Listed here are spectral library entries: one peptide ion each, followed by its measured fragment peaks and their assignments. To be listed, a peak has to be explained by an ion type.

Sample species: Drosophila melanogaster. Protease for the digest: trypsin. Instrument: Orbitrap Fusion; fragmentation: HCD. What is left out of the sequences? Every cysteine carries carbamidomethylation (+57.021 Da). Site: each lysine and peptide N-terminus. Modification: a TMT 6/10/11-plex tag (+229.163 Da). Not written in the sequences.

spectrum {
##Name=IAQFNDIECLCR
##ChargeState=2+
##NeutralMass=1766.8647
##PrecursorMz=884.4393
ProductMz intensity annotation
120.081 0.104 imm. F
133.043 0.079 imm. C(cam)
158.092 0.049 y1-17
175.119 0.270 y1
230.170 1.000 cleaved tag
315.259 0.271 a1
318.123 0.066 y2-17
343.254 0.274 b1
403.163 0.033 internal-IEC
414.290 0.106 b2
514.354 0.049 a3
542.350 0.071 b3
608.262 0.047 y4
689.417 0.040 b4
850.390 0.163 y6
918.487 0.208 b6
1031.578 0.042 b7
1160.614 0.049 b8
1226.528 0.045 y9
1320.646 0.041 b9
1425.619 0.171 y11
}
Confidence: secure

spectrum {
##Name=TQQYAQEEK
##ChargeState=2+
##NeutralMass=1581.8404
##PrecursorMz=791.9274
ProductMz intensity annotation
230.169 1.000 cleaved tag
303.222 0.272 a1
331.217 0.273 b1
376.275 0.447 y1
459.276 0.253 b2
505.318 0.356 y2
587.333 0.396 b3
634.359 0.238 y3
750.398 0.305 b4
762.418 0.247 y4
782.917 0.179 precursor-18(2+)
783.415 0.238 precursor-17(2+)
821.430 0.329 b5
833.456 0.336 y5
949.494 0.215 b6
996.519 0.352 y6
1078.534 0.154 b7
}
Confidence: secure

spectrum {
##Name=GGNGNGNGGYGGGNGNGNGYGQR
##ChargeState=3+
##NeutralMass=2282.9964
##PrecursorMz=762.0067
ProductMz intensity annotation
136.076 1.000 imm. Y
172.071 0.205 internal-GN
175.119 0.178 y1
229.093 0.125 internal-GNG
230.170 0.132 cleaved tag
344.213 0.091 b2
360.199 0.191 y3
458.256 0.166 b3
580.283 0.120 y5
629.319 0.160 b5
686.341 0.091 b6
694.324 0.088 y6
751.348 0.149 y7
800.385 0.218 b7
857.403 0.151 b8
897.400 0.177 b9-17
914.428 0.268 b9
922.413 0.158 y9
1207.517 0.110 y13
1208.520 0.160 y13 isotope
}
Confidence: secure

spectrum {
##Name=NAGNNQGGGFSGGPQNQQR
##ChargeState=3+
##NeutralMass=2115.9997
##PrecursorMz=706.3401
ProductMz intensity annotation
115.050 0.055 internal-GG
120.081 1.000 imm. F
155.081 0.039 internal-GP
158.092 0.076 y1-17
172.071 0.040 internal-GN
175.119 0.325 y1
198.124 0.050 internal-PQ-28
226.118 0.180 internal-PQ
230.170 0.194 cleaved tag
235.108 0.040 internal-FS
243.108 0.100 internal-NQ
283.139 0.038 internal-GPQ
286.150 0.093 y2-17
292.128 0.046 internal-GFS
303.177 0.130 y2
316.219 0.035 a1
340.161 0.046 internal-PQN
344.213 0.328 b1
377.185 0.083 y6-17(2+)
385.697 0.115 y6(2+)
387.255 0.108 a2
397.182 0.043 internal-GPQN
414.209 0.087 y7(2+)
415.250 0.499 b2
431.236 0.117 y3
455.244 0.034 b3-17
472.271 0.368 b3
528.252 0.050 y4-17
545.278 0.249 y4
558.319 0.083 a4
586.314 0.499 b4
656.310 0.071 y5-17
672.362 0.068 a5
673.333 0.108 y5
683.331 0.074 b5-17
700.356 0.275 b5
770.389 0.229 y6
811.391 0.057 b6-17
827.411 0.171 y7
828.415 0.183 b6
867.405 0.063 y8-17
868.409 0.068 b7-17
884.432 0.410 y8
925.432 0.052 b8-17
942.456 0.091 b8
971.464 0.456 y9
982.450 0.120 b9-17
999.478 0.159 b9
1118.536 0.090 y10
1232.574 0.042 y12
1233.574 0.063 b11
1289.598 0.102 y13
1290.600 0.150 b12
}
Confidence: secure